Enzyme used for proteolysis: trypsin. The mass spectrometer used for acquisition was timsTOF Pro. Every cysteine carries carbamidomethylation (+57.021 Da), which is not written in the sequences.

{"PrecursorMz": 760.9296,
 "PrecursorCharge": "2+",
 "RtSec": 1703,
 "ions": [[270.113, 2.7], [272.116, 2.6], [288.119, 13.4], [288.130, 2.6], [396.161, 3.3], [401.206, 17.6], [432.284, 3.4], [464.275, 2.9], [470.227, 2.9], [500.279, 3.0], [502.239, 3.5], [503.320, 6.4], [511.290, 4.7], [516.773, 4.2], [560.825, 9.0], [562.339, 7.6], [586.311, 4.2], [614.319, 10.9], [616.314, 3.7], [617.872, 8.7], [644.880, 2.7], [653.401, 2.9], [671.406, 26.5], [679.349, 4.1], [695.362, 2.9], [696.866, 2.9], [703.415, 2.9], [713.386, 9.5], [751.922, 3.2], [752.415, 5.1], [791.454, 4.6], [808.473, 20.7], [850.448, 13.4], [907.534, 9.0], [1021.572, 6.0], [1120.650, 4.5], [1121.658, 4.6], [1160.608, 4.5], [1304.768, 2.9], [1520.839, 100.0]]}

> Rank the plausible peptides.
DTAIVNVHPAAAITK
Estimated confidence: near certain, 99%

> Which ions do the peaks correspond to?
270.113 (b3-H2O+), 288.119 (b3+), 401.206 (b4+), 432.284 (y4+), 500.279 (b5+), 503.320 (y5+), 511.290 (y10++), 560.825 (y11++), 614.319 (b6+), 653.401 (y7-H2O+), 671.406 (y7+), 679.349 (b14-NH3++), 695.362 (b7-H2O+), 703.415 (y14++), 713.386 (b7+), 751.922 (parent-H2O++), 752.415 (parent-NH3++), 791.454 (y8-NH3+), 808.473 (y8+), 850.448 (b8+), 907.534 (y9+), 1021.572 (y10+), 1120.650 (y11+), 1121.658 (y11+ isotope), 1160.608 (b12+), 1304.768 (y13+), 1520.839 (parent+)

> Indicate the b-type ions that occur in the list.
b3, b4, b5, b6, b7, b8 and b12.

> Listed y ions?
y4, y5, y7, y8, y9, y10, y11, y13 and y14.

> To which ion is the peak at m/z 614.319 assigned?
At m/z 614.319: b6+, corresponding to the first 6 residues (DTAIVN), charge 1+.